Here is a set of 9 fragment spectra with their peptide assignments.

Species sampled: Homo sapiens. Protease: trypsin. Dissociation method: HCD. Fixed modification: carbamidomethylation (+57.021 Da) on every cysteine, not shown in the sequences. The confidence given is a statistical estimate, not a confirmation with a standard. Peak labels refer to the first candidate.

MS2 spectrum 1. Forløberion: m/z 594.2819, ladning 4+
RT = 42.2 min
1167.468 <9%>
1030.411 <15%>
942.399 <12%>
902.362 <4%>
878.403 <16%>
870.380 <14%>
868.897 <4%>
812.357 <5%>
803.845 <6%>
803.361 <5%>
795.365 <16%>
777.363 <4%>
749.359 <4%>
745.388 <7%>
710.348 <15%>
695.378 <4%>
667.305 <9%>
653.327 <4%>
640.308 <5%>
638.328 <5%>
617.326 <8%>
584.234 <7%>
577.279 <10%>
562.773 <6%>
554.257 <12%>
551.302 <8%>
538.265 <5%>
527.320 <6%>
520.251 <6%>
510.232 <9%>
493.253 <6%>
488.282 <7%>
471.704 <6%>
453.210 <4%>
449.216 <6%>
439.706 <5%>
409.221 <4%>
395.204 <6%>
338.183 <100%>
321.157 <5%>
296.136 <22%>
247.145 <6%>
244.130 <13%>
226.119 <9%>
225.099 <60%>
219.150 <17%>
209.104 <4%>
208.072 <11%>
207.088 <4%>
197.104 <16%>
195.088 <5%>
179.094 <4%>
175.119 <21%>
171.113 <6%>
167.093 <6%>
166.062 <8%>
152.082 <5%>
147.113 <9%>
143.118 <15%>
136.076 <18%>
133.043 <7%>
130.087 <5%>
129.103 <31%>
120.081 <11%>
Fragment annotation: 338.183 = y(2)+, 225.099 = b(2)+, 296.136 = b(3)+, 175.119 = y(1)+, 136.076 = imm. Y, 197.104 = a(2)+, 1030.411 = y(8)+, 710.348 = y(6)+, 143.118 = internal AV-CO, 870.380 = y(7)+, 244.130 = internal DK, 554.257 = y(4)+, 1167.468 = y(9)+, 510.232 = b(5)+, 584.234 = y(9)++, 133.043 = imm. C(cam), 395.204 = b(4)+, 171.113 = internal AV, 803.845 = y(13)-NH3++, 321.157 = y(2)-NH3+, 812.357 = y(13)++, 638.328 = b(6)+, 868.897 = y(14)++, 653.327 = y(5)+, 209.104 = internal HA, 453.210 = y(3)+, 207.088 = b(2)-H2O+
Sequence: SHAVDKIQNTLHCCGVTDYR
Assignment confidence: 0.99
Other possibilities: n/a
PTMs: only the fixed ones | Theoretical neutral mass: 2373.0954 Da | Explained intensity: 58% | From protein: Tetraspanin-6 (TSPAN6, O43657) | Protein's organism: Homo sapiens

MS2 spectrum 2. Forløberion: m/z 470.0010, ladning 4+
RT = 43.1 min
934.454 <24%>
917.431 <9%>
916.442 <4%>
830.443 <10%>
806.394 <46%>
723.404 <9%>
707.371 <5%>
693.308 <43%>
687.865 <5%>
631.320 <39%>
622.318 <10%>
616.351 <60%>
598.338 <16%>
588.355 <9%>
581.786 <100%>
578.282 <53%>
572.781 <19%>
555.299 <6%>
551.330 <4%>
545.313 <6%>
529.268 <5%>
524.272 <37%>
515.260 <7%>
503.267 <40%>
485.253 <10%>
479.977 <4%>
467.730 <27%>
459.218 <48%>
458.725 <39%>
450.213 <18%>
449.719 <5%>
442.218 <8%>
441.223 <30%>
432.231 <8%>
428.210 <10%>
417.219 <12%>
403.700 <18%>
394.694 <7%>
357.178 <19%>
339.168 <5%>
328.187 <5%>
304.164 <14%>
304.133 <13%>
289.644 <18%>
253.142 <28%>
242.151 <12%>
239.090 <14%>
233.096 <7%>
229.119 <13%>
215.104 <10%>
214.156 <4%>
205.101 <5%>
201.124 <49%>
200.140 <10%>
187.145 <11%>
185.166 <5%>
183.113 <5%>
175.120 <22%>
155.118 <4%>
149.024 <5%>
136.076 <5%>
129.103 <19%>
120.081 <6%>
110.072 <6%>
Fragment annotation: 581.786 = y(9)++, 616.351 = b(6)+, 578.282 = y(4)+, 201.124 = internal DI-CO, 459.218 = y(7)-NH3++, 806.394 = y(6)+, 693.308 = y(5)+, 503.267 = b(5)+, 458.725 = y(7)-H2O++, 631.320 = y(10)++, 524.272 = y(8)++, 441.223 = y(3)+, 467.730 = y(7)++, 934.454 = y(7)+, 175.120 = y(1)+, 357.178 = internal DIQ, 572.781 = y(9)-H2O++, 403.700 = y(6)++, 289.644 = y(4)++, 598.338 = b(6)-H2O+, 304.164 = y(2)+, 229.119 = internal DI, 304.133 = internal TMA, 242.151 = internal IQ, 417.219 = internal TMAL, 485.253 = b(5)-H2O+, 215.104 = internal VD, 622.318 = y(10)-H2O++, 200.140 = b(2)+, 830.443 = b(8)+, 917.431 = y(7)-NH3+, 588.355 = a(6)+, 432.231 = b(4)+, 394.694 = y(6)-H2O++, 233.096 = internal TM, 110.072 = imm. H, 205.101 = internal TM-CO, 328.187 = internal LVD, 687.865 = y(11)++, 183.113 = b(2)-NH3+, 214.156 = internal IQ-CO, 916.442 = y(7)-H2O+
Sequence: AKTMALVDIQLDHHER
Assignment confidence: 0.99
Other possibilities: n/a
PTMs: none | Theoretical neutral mass: 1875.9625 Da | Explained intensity: 83% | From protein: Platelet-derived growth factor D (PDGFD, Q9GZP0) | Protein's organism: Homo sapiens

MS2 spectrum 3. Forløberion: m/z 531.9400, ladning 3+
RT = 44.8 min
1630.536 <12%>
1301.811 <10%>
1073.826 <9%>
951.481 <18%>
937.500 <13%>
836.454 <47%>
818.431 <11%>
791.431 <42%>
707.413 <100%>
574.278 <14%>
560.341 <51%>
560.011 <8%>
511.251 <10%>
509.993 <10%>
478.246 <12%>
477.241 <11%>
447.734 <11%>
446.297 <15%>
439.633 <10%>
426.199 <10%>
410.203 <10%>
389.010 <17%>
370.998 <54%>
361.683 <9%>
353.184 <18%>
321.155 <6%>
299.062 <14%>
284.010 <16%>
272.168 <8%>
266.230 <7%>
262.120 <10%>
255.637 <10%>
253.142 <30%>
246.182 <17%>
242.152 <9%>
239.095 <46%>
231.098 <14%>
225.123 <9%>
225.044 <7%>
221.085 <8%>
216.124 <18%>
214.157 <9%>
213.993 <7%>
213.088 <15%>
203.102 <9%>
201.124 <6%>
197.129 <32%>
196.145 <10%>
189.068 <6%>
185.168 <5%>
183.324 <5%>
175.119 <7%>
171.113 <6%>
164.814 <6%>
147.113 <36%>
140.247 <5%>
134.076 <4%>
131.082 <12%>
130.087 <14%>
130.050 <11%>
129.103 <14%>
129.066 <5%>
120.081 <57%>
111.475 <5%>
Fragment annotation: 707.413 = y(6)+, 120.081 = imm. F, 560.341 = y(5)+, 836.454 = y(7)+, 147.113 = y(1)+, 353.184 = b(3)-NH3+, 246.182 = y(2)+, 213.088 = internal TE-H2O, 446.297 = y(4)+, 231.098 = internal TE, 129.103 = y(1)-H2O+, 130.087 = y(1)-NH3+, 937.500 = y(8)+, 511.251 = b(5)-NH3+, 262.120 = internal FN, 410.203 = b(4)-NH3+, 203.102 = internal TE-CO, 225.123 = b(2)-NH3+, 242.152 = b(2)+, 214.157 = a(2)+, 201.124 = internal SL
Sequence: QIQGTETEFNSLVK
Assignment confidence: 0.90
Other possibilities: n/a
PTMs: none | Theoretical neutral mass: 1592.8046 Da | Explained intensity: 46% | From protein: eIF-2-alpha kinase GCN2 (EIF2AK4, Q9P2K8) | Protein's organism: Homo sapiens

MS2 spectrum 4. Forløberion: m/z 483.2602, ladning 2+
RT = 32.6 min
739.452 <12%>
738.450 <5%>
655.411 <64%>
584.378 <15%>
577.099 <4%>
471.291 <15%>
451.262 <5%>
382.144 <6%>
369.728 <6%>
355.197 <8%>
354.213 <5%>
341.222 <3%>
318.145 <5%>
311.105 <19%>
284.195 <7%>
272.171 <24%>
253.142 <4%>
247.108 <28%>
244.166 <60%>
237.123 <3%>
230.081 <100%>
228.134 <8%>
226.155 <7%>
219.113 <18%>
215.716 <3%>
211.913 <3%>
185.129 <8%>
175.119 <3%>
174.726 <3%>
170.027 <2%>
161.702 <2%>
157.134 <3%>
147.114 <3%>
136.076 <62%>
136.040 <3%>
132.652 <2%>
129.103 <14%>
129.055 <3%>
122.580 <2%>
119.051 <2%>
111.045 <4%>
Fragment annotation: 655.411 = y(6)+, 136.076 = imm. Y, 244.166 = y(2)+, 247.108 = b(2)-CH4SO+, 311.105 = b(2)+, 471.291 = y(4)+, 584.378 = y(5)+, 129.103 = y(1)-H2O+, 185.129 = internal AI, 355.197 = y(3)-NH3+, 228.134 = internal VQ, 226.155 = y(2)-H2O+, 284.195 = internal AIV, 382.144 = b(3)+, 354.213 = y(3)-H2O+, 318.145 = b(3)-CH4SO+, 738.450 = y(7)-CH4SO+, 451.262 = parent-CH4SO++, 157.134 = internal AI-CO, 147.114 = y(1)+
Sequence: YM[Oxidation]AIVQPK
Assignment confidence: 0.99
Other possibilities: n/a
PTMs: oxidation on M2 | Theoretical neutral mass: 964.5052 Da | Explained intensity: 62% | From protein: N-arachidonyl glycine receptor (GPR18, Q14330) | Protein's organism: Homo sapiens

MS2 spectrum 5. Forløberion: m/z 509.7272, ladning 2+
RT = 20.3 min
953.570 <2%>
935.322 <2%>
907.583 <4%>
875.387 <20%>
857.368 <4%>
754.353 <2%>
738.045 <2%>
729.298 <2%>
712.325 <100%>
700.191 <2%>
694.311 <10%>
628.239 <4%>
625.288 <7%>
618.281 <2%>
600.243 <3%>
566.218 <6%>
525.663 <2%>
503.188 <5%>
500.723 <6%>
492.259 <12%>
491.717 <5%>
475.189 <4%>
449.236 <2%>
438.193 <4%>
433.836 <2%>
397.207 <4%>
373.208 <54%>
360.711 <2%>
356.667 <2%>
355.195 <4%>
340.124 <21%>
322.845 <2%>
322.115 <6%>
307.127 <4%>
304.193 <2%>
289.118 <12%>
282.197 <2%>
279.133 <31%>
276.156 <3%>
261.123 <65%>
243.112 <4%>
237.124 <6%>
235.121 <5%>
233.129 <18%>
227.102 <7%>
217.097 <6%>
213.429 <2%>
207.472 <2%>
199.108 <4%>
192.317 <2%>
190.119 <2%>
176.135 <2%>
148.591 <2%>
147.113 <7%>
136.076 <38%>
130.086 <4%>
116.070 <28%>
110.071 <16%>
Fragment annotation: 712.325 = y(6)+, 373.208 = y(3)+, 136.076 = imm. Y, 279.133 = a(2)+, 116.070 = a(1)+, 340.124 = internal SDH, 875.387 = y(7)+, 110.071 = imm. H, 492.259 = y(4)-H2O+, 289.118 = b(2)-H2O+, 694.311 = y(6)-H2O+, 147.113 = y(1)+, 227.102 = internal PE, 625.288 = y(5)+, 322.115 = internal SDH-H2O, 500.723 = parent-H2O++, 235.121 = internal HP, 503.188 = internal YSDH, 307.127 = b(2)+, 438.193 = y(7)++, 130.086 = y(1)-NH3+, 628.239 = b(5)-H2O+, 199.108 = internal PE-CO, 355.195 = y(3)-H2O+, 857.368 = y(7)-H2O+, 276.156 = y(2)+, 356.667 = y(6)++
Sequence: [Acetyl]-TYSDHPEK
Assignment confidence: 0.99
Other possibilities: n/a
PTMs: acetylation on the N-terminus | Theoretical neutral mass: 1017.4403 Da | Explained intensity: 71% | From protein: Ceruloplasmin (CP, P00450) | Protein's organism: Homo sapiens

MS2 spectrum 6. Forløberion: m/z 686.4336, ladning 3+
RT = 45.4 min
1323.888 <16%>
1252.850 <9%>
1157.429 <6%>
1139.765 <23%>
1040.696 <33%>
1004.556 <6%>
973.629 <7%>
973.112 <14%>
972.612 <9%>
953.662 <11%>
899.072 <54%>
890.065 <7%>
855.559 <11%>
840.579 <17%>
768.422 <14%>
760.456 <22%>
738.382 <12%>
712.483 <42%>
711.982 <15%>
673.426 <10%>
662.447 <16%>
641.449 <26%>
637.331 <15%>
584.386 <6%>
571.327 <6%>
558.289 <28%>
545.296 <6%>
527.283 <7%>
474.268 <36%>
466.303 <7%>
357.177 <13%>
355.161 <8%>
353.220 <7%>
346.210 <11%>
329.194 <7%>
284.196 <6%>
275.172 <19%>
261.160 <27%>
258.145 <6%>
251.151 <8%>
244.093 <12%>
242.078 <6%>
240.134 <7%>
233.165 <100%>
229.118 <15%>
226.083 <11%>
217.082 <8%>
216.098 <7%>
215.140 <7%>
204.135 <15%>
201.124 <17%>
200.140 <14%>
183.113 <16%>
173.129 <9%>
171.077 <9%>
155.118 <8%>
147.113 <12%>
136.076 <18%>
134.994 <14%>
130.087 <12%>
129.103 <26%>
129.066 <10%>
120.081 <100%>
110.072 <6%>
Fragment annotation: 120.081 = imm. F, 233.165 = a(2)+, 899.072 = y(17)++, 712.483 = y(6)+, 1040.696 = y(9)+, 261.160 = b(2)+, 129.103 = y(1)-H2O+, 641.449 = y(5)+, 1139.765 = y(10)+, 840.579 = y(7)+, 201.124 = internal SL, 1323.888 = y(12)+, 183.113 = internal SL-H2O, 662.447 = y(12)++, 711.982 = y(13)++, 973.112 = y(18)++ 13C, 200.140 = internal KA, 130.087 = y(1)-NH3+, 147.113 = y(1)+, 953.662 = y(8)+, 855.559 = y(16)++, 972.612 = y(18)++, 1252.850 = y(11)+, 173.129 = internal SL-CO, 890.065 = y(17)-H2O++, 284.196 = internal LVA
Sequence: LFSSSLVAIVSLKAPRKLK
Assignment confidence: 0.99
Other possibilities: n/a
PTMs: none | Theoretical neutral mass: 2056.2772 Da | Explained intensity: 60% | From protein: WD repeat domain phosphoinositide-interacting protein 2 (WIPI2, Q9Y4P8) | Protein's organism: Homo sapiens

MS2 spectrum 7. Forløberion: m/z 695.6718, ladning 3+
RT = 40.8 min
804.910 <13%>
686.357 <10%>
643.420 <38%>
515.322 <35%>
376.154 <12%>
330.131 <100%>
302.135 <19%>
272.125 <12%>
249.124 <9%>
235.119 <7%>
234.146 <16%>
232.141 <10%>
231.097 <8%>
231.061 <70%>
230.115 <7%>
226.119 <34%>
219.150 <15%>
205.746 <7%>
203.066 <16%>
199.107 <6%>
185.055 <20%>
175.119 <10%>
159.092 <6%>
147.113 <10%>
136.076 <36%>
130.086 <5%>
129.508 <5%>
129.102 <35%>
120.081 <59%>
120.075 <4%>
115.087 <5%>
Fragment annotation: 330.131 = b(3)+, 231.061 = b(2)+, 120.081 = imm. F, 643.420 = y(6)+, 136.076 = imm. Y, 129.102 = y(1)-H2O+, 515.322 = y(5)+, 226.119 = internal PQ, 302.135 = a(3)+, 234.146 = y(2)+, 203.066 = a(2)+, 147.113 = y(1)+, 130.086 = y(1)-NH3+
Sequence: DDVFGYPQQFEDKPALSK with an M+1 precursor
Assignment confidence: 0.90
Other possibilities: n/a
PTMs: none | Theoretical neutral mass: 2082.9898 Da | Explained intensity: 74% | From protein: Ubiquitin carboxyl-terminal hydrolase 9X (USP9X, Q93008) | Protein's organism: Homo sapiens

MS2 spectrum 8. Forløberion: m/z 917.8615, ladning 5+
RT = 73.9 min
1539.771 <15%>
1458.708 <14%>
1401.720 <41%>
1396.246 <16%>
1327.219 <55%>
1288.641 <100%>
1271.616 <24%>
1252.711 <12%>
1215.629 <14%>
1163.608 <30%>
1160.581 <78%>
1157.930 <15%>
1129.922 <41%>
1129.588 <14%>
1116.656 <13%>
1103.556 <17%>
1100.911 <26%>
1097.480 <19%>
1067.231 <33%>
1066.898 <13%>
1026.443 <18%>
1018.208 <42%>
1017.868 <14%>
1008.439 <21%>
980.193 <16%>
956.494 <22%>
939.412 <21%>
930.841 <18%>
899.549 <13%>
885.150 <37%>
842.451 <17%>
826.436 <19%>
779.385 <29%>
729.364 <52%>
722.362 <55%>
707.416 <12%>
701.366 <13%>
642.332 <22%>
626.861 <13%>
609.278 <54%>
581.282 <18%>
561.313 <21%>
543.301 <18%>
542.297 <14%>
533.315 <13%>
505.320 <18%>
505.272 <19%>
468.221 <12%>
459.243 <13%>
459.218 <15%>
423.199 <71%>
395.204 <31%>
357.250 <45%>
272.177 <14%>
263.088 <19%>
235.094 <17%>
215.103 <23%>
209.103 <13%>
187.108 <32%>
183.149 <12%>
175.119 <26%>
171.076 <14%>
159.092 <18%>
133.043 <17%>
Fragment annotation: 1288.641 = y(11)+, 1160.581 = y(10)+, 423.199 = b(4)+, 1327.219 = y(23)++, 722.362 = b(6)+, 609.278 = b(5)+, 729.364 = y(6)+, 1018.208 = y(26)+++ 13C, 1401.720 = y(12)+, 1129.922 = y(29)+++ 13C, 885.150 = y(23)+++, 1067.231 = y(27)+++ 13C, 187.108 = a(2)+, 395.204 = a(4)+, 779.385 = b(7)+, 175.119 = y(1)+, 1271.616 = y(11)-NH3+, 215.103 = b(2)+, 956.494 = y(8)+, 642.332 = y(5)+, 1008.439 = b(9)-H2O+, 939.412 = b(8)+, 826.436 = y(14)++, 1097.480 = b(10)+, 505.272 = y(4)+, 159.092 = imm. W, 1026.443 = b(9)+, 581.282 = a(5)+, 930.841 = y(24)+++, 1103.556 = y(9)+, 133.043 = imm. C(cam), 842.451 = y(7)+, 1129.588 = y(29)+++, 1458.708 = b(26)-NH3++, 1017.868 = y(26)+++, 1066.898 = y(27)+++, 701.366 = y(12)++, 209.103 = internal AH, 468.221 = internal HTQT
Sequence: DVAHWLGCSATSTFNFHPNVRPVPLELHIQGFNISHTQTR with an M+1 precursor
Assignment confidence: 0.85
Other possibilities: n/a
PTMs: only the fixed ones | Theoretical neutral mass: 4583.2669 Da | Explained intensity: 73% | From protein: U5 small nuclear ribonucleoprotein 200 kDa helicase (SNRNP200, O75643) | Protein's organism: Homo sapiens

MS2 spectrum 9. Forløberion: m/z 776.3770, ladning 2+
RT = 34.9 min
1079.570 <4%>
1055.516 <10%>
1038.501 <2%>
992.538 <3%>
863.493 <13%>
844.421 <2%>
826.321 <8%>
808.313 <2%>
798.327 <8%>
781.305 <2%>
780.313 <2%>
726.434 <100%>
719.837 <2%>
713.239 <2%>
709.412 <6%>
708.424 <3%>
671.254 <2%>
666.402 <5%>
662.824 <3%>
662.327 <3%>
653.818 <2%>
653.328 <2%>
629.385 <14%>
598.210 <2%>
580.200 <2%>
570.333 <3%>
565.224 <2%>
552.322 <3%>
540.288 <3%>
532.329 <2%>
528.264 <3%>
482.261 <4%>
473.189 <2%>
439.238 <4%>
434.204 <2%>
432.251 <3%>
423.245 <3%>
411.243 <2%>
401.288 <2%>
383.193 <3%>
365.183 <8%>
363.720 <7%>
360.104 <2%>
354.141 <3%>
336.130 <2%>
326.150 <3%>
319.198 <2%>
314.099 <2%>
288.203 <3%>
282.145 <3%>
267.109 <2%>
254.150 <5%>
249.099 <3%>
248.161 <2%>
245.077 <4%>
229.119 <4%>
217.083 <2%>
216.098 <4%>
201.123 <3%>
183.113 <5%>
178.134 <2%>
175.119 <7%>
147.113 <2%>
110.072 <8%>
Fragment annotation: 726.434 = y(6)+, 629.385 = y(5)+, 863.493 = y(7)+, 826.321 = b(7)+, 798.327 = a(7)+, 110.072 = imm. H, 363.720 = y(6)++, 175.119 = y(1)+, 709.412 = y(6)-NH3+, 229.119 = b(2)+, 439.238 = internal PPMI, 1079.570 = y(9)+, 245.077 = internal DE, 992.538 = y(8)+, 552.322 = internal PPMIL, 432.251 = y(7)++, 662.824 = y(11)++ 13C, 201.123 = a(2)+, 288.203 = y(2)+, 662.327 = y(11)++, 354.141 = internal SEH, 249.099 = internal EH-H2O, 540.288 = y(9)++, 267.109 = internal EH, 360.104 = internal DED, 808.313 = b(7)-H2O+, 401.288 = y(3)+, 719.837 = y(12)++, 336.130 = internal SEH-H2O, 532.329 = y(4)+, 671.254 = b(6)-H2O+, 473.189 = b(4)+, 217.083 = internal SE
Sequence: LDEDSEHPPMILR
Assignment confidence: 0.99
Other possibilities: n/a
PTMs: none | Theoretical neutral mass: 1550.7399 Da | Explained intensity: 71% | From protein: WD repeat domain phosphoinositide-interacting protein 2 (WIPI2, Q9Y4P8) | Protein's organism: Homo sapiens